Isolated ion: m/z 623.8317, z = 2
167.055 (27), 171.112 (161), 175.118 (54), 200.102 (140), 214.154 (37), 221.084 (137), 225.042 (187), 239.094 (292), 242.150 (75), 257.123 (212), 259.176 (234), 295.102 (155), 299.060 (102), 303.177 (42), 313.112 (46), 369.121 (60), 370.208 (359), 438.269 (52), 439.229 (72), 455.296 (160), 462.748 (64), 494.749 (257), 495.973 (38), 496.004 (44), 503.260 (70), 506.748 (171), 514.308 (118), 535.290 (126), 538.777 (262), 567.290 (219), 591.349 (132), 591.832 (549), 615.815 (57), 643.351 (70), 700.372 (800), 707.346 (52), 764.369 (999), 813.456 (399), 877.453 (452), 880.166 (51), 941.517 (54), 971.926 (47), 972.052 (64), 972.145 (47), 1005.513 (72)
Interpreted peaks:
175.12	y1 +R
303.18	y2 +Q
707.35	y5 +EM[+15.9949]K
764.37	y6 +G
877.45	y7 +I
439.23	y7 2+
1005.51	y8 +Q
503.26	y8 2+
538.78	y9 2+ +A
567.29	y10 2+ +G
171.11	b2 +LG
242.15	b3 +A
370.21	b4 +Q
514.31	y4-CH4SO
643.35	y5-CH4SO
700.37	y6-CH4SO
813.46	y7-CH4SO
941.52	y8-CH4SO
494.75	y8-NH3 2+
535.29	y10-CH4SO 2+
214.15	a3
591.83	parent-CH4SO 2+
200.10	internal AQ
257.12	internal GAQ
Assignment: LGAQIGEM[+15.9949]KQR [firm]
Elemental formula: C51H91N17O17S
Calculated mass: 1245.6500 Da
Precursor mass error: -0.9 ppm
Matched intensity: 72%
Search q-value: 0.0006
Measured neutral mass: 1245.649 Da
Order not shown by the fragments: E7-K9

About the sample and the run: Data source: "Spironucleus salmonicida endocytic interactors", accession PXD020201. Source organism: Spironucleus salmonicida. The protein sample was treated with trypsin for digestion. Mass spectrometer used: Orbitrap Fusion Lumos.